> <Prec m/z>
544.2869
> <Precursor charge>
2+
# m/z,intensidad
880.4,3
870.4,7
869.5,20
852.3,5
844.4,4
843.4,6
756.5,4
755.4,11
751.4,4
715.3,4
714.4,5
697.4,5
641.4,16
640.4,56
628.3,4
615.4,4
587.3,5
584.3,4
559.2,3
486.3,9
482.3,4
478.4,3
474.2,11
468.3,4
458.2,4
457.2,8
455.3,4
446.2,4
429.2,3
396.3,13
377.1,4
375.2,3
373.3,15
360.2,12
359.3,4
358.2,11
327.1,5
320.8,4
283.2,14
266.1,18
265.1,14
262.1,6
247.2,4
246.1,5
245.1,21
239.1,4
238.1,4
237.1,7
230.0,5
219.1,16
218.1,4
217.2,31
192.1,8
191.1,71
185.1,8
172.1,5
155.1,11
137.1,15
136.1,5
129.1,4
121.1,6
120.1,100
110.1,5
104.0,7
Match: AFNDPFIQK(+8.01) - 99%
Modifications: a heavy SILAC label on K9; Formula: C45[13C]6H74N10[15N]2O14; Theoretical neutral mass: 1086.5589 Da; Taxon: Homo sapiens; Measured neutral mass: 1086.559 Da; Order not shown by the fragments: A1-F2, P5-F6
Peaks accounted for: 120.1 is Imm-F | 137.1 is y1-H2O | 155.1 is y1 | 191.1 is a2 | 219.1 is b2 | 265.1 is y2-H2O | 266.1 is y2-NH3 | 283.2 is y2 | 396.3 is y3 | 640.4 is y5 | 641.4 is y5 13C | 755.4 is y6 | 756.5 is y6 13C | 869.5 is y7 | 870.4 is y7 13C

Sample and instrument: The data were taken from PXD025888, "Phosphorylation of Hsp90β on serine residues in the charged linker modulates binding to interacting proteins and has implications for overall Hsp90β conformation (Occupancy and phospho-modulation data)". The sample analysed here came from Homo sapiens. Analysis was carried out on Orbitrap Fusion. MS2 resolution: low (0.5 m/z tolerance).